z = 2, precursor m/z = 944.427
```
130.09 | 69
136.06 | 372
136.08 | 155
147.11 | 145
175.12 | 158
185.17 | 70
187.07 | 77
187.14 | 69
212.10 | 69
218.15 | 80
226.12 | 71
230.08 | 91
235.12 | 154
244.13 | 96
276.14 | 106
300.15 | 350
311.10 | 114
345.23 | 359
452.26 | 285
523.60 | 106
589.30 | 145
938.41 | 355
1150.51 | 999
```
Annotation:
Imm-Y 136.08
y1 175.12
b2 187.07
b3 300.15
internal YM(ox) 311.10
y3 345.23
y5 589.30
y8 938.41
y10 1150.51
Match: DAIYM(ox)KPDFSDEDGIR (confidence 90%)
Backbone bonds with an ion: 7 of 15; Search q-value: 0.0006; Order not shown by the fragments: D1-A2, Y4-K6, P7-D8, F9-D11, E12-D13, G14-I15

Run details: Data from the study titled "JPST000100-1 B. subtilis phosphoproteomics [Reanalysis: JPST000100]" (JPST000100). Sample: Bacillus subtilis. Recorded for this sample: extract: phosphopeptide enrichment. Peptides were produced with trypsin as the protease. The experiment used TripleTOF 5600 as its mass spectrometer.